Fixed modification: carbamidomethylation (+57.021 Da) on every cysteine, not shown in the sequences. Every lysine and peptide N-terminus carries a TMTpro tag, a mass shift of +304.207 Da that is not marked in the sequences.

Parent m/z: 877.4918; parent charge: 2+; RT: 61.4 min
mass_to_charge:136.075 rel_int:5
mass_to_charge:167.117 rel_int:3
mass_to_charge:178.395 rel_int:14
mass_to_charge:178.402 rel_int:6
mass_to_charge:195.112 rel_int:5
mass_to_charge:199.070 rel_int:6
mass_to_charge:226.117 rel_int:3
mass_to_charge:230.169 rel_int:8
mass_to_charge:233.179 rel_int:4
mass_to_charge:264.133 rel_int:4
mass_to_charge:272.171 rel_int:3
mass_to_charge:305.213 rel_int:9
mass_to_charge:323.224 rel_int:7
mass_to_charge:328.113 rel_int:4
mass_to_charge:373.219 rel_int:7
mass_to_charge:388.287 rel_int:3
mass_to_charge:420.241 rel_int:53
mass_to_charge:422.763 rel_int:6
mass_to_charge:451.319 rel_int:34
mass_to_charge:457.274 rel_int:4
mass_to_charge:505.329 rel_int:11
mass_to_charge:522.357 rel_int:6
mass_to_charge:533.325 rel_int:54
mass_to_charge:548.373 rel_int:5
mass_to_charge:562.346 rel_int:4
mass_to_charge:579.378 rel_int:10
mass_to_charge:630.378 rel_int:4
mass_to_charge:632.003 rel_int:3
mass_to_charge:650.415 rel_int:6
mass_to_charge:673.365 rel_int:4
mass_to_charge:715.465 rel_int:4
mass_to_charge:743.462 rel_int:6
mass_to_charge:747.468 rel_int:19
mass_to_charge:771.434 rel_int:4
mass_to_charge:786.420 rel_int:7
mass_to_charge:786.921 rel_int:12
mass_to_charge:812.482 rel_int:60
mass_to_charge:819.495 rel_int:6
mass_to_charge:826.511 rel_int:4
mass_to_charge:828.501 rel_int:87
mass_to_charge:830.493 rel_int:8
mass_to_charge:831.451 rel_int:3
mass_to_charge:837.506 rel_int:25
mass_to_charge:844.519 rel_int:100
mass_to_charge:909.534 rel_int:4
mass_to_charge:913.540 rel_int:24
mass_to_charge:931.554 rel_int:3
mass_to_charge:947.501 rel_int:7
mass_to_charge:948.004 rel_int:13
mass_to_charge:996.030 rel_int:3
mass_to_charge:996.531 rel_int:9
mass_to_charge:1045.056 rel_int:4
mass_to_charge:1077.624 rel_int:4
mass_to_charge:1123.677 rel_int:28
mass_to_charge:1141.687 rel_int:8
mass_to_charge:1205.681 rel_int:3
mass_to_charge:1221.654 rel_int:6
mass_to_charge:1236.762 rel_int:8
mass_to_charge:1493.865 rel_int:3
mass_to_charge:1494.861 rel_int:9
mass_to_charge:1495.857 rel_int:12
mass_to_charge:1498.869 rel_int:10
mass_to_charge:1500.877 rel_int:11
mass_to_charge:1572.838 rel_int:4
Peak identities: 451.32 is y1, 579.38 is y2, 650.42 is y3, 747.47 is y4, 844.52 is y5, 422.76 is y5^2, 1221.65 is y8, 420.24 is b1, 533.33 is b2, 630.38 is b3, 743.46 is b4, 562.35 is y2-NH3, 913.54 is y6-H3PO4, 457.27 is y6-H3PO4^2, 1123.68 is y8-H3PO4, 1236.76 is y9-H3PO4, 812.48 is b5-H3PO4, 909.53 is b6-H3PO4, 1077.62 is b8-H3PO4, 1205.68 is b9-H3PO4, 505.33 is a2, 715.47 is a4, 828.50 is p-H3PO4^2, 167.12 is int PP-CO, 195.11 is int PP, 305.21 is cleaved tag
Candidate: DIPLS(ph)PPAQK [0.99]
PTMs: phosphorylation on S5
Precursor mass error: +1.0 ppm
Cleavages seen: 9 of 9
Species: Homo sapiens

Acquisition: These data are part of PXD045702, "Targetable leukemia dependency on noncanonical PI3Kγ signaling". Sample: Homo sapiens. Sample conditions: extract: phosphopeptide enrichment (Fe-NTA). Enzyme used for proteolysis: trypsin. MS/MS on Orbitrap Fusion Lumos, fragmentation by HCD.